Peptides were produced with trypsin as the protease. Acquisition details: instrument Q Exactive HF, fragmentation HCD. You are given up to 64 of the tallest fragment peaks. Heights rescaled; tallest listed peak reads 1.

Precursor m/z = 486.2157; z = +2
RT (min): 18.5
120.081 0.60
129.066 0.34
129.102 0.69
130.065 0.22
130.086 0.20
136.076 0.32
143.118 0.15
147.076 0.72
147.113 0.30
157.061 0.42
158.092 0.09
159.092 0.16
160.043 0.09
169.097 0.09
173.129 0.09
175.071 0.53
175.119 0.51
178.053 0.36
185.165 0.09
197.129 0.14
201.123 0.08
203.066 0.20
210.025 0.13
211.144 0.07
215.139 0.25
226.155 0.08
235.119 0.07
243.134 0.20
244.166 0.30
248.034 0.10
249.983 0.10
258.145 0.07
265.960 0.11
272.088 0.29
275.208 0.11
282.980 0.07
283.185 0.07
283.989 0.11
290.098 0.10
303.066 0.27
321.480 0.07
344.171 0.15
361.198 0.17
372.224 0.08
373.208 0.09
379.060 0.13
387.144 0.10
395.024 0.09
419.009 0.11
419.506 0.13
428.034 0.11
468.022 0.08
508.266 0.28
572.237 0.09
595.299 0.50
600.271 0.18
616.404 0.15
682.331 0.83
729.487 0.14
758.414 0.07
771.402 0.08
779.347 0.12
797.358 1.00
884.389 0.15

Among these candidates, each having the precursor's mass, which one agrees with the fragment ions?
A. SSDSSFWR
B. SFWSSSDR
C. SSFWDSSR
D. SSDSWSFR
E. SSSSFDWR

SSDSSFWR, choice A. b and y ion matches: 9 for A, 2 for B, 4 for C, 7 for D and 5 for E.

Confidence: very strong
Peak assignments: y1 at 175.119; y2 at 361.198; y3 at 508.266; y4 at 595.299; y5 at 682.331; y6 at 797.358; y7 at 884.389; b2 at 175.071; b3 at 290.098; y1-NH3 at 158.092; y2-NH3 at 344.171; y6-H2O at 779.347; b2-H2O at 157.061; b3-H2O at 272.088; a2 at 147.076; int. SD at 203.066; imm F at 120.081; imm W at 159.092